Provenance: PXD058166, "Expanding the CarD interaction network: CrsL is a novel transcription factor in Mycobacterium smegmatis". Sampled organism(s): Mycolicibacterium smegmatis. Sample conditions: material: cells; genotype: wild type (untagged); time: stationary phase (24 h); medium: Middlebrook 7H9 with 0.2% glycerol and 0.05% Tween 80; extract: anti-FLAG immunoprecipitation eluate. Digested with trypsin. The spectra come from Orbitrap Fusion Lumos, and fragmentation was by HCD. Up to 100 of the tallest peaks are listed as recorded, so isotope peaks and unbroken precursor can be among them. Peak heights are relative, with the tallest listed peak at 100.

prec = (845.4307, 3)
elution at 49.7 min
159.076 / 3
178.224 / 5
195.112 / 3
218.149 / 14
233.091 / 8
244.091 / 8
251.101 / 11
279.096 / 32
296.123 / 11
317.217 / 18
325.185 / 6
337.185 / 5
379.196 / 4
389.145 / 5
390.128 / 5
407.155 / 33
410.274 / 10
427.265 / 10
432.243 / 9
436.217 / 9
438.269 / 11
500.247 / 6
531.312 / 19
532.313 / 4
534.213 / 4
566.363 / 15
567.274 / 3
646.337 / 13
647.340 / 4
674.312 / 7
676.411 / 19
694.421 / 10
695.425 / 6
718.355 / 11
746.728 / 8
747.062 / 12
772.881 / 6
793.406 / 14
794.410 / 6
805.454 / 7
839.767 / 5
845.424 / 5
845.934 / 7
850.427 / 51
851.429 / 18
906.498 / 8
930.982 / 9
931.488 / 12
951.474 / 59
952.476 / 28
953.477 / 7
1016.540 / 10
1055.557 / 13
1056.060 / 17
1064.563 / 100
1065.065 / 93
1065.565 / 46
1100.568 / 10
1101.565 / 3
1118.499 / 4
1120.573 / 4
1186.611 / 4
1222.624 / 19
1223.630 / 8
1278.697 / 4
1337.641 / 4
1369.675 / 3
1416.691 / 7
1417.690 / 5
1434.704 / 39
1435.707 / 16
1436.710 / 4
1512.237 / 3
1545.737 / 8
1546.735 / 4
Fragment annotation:
159.076	internal GT
218.149	y(2)
244.091	internal DQ
251.101	a(2)
279.096	b(2)
317.217	y(3)
325.185	internal PGLG
389.145	b(3)-H2O
390.128	b(3)-NH3
407.155	b(3)
427.265	internal GLKQ
432.243	y(4)
438.269	internal PGLGL
531.312	y(5)
532.313	y(5) 13C
566.363	internal PGLGLK
646.337	y(6)
647.340	y(6) 13C
674.312	b(6)
772.881	y(15)-H2O++
793.406	y(7)
794.410	y(7) 13C
845.424	parent+++
850.427	y(8)
851.429	y(8) 13C
930.982	y(18)++
931.488	y(18)++ 13C
951.474	y(9)
952.476	y(9) 13C
953.477	y(9) 13C2
1055.557	y(21)-H2O++
1056.060	y(21)-H2O++ 13C
1064.563	y(10)
1065.565	y(10) 13C
1100.568	b(10)
1101.565	b(10) 13C
1222.624	y(12)
1223.630	y(12) 13C
1337.641	y(13)
1369.675	b(13)
1416.691	y(14)-H2O
1417.690	y(14)-H2O 13C
1434.704	y(14)
1435.707	y(14) 13C
1436.710	y(14) 13C2
1545.737	y(15)-NH3
1546.735	y(15)-NH3 13C
Sequences that fit: {"YDQPGLGLKQPDGTLTGFDVDVAK": "99%"}
Elemental formula: C113H176N28O38
Monoisotopic mass: 2533.2700 Da
Share of listed intensity explained: 72%
Bond coverage: 16 of 23
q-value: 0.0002
Order taken from the database: Y1-D2, P4-L6, G7-Q10, A23-K24